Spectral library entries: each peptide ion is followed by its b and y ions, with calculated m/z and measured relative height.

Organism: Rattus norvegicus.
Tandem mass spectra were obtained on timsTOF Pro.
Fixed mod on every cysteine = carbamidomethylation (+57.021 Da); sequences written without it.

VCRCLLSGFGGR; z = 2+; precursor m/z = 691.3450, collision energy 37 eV
<pre>
806.452 ... 100.0 [y8]
693.368 ... 84.3 [y7]
493.252 ... 67.6 [y5]
580.284 ... 64.8 [y6]
889.438 ... 50.0 [b7]
689.322 ... 36.1 [b5]
576.238 ... 8.3 [b4]
</pre>

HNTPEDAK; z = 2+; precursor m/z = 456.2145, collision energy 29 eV
<pre>
774.363 ... 100.0 [y7]
559.272 ... 71.4 [y5]
694.279 ... 44.6 [b6]
462.219 ... 40.0 [y4]
252.109 ... 39.1 [b2]
660.320 ... 33.2 [y6]
765.316 ... 31.8 [b7]
333.177 ... 30.4 [y3]
579.252 ... 28.6 [b5]
218.150 ... 24.5 [y2]
353.157 ... 15.9 [b3]
</pre>

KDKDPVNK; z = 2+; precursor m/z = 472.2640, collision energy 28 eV
<pre>
487.251 ... 100.0 [b4]
457.277 ... 80.4 [y4]
815.426 ... 79.4 [y7]
683.372 ... 71.0 [b6]
700.399 ... 62.2 [y6]
244.129 ... 59.8 [b2]
372.224 ... 36.9 [b3]
360.224 ... 35.1 [y3]
261.156 ... 34.1 [y2]
572.304 ... 34.1 [y5]
797.415 ... 23.8 [b7]
</pre>

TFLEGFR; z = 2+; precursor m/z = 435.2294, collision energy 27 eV
<pre>
508.251 ... 100.0 [y4]
379.209 ... 97.5 [y3]
621.336 ... 79.0 [y5]
491.250 ... 60.5 [b4]
768.404 ... 54.3 [y6]
249.123 ... 49.4 [b2]
</pre>

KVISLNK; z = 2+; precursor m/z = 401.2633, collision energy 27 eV
<pre>
374.240 ... 100.0 [y3]
574.356 ... 98.4 [y5]
261.156 ... 86.3 [y2]
541.371 ... 59.7 [b5]
341.255 ... 51.6 [b3]
428.287 ... 50.0 [b4]
673.424 ... 42.7 [y6]
461.272 ... 20.2 [y4]
</pre>

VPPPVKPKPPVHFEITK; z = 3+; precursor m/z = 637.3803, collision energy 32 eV
<pre>
534.298 ... 100.0 [y9^2]
857.506 ... 76.4 [y15^2]
808.980 ... 61.4 [y14^2]
485.771 ... 57.1 [y8^2]
422.276 ... 52.9 [b8^2]
970.536 ... 44.3 [y8]
906.033 ... 37.9 [y16^2]
1067.588 ... 36.4 [y9]
637.356 ... 32.2 [y5]
843.545 ... 30.0 [b8]
1292.736 ... 17.1 [y11]
637.393 ... 7.1 [b12^2]
</pre>

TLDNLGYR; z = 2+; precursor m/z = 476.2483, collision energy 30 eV
<pre>
622.331 ... 100.0 [y5]
557.293 ... 78.5 [b5]
850.442 ... 77.2 [y7]
737.358 ... 71.8 [y6]
444.209 ... 53.7 [b4]
338.182 ... 42.9 [y2]
508.288 ... 39.6 [y4]
395.204 ... 27.5 [y3]
330.166 ... 25.5 [b3]
</pre>

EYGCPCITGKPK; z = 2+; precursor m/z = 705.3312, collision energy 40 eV
<pre>
530.330 ... 100.0 [y5]
293.113 ... 63.8 [b2]
767.249 ... 46.5 [b6]
803.444 ... 38.6 [y7]
900.497 ... 33.9 [y8]
1060.528 ... 31.5 [y9]
350.135 ... 30.7 [b3]
510.165 ... 26.0 [b4]
1117.549 ... 18.1 [y10]
</pre>

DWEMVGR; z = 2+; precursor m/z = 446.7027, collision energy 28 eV
<pre>
462.249 ... 100.0 [y4]
591.292 ... 73.6 [y5]
331.209 ... 54.1 [y3]
302.114 ... 25.9 [b2]
431.156 ... 18.2 [b3]
</pre>

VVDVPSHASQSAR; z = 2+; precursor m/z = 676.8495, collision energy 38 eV
<pre>
619.316 ... 100.0 [y6]
314.171 ... 72.9 [b3]
843.407 ... 44.1 [y8]
940.460 ... 37.3 [y9]
756.375 ... 16.9 [y7]
</pre>

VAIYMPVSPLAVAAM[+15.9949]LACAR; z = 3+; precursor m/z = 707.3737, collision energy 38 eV
<pre>
590.308 ... 100.0 [y5]
978.486 ... 66.2 [y9]
808.380 ... 64.6 [y7]
737.343 ... 46.1 [y6]
1049.523 ... 32.3 [y10]
1142.628 ... 18.5 [b11]
</pre>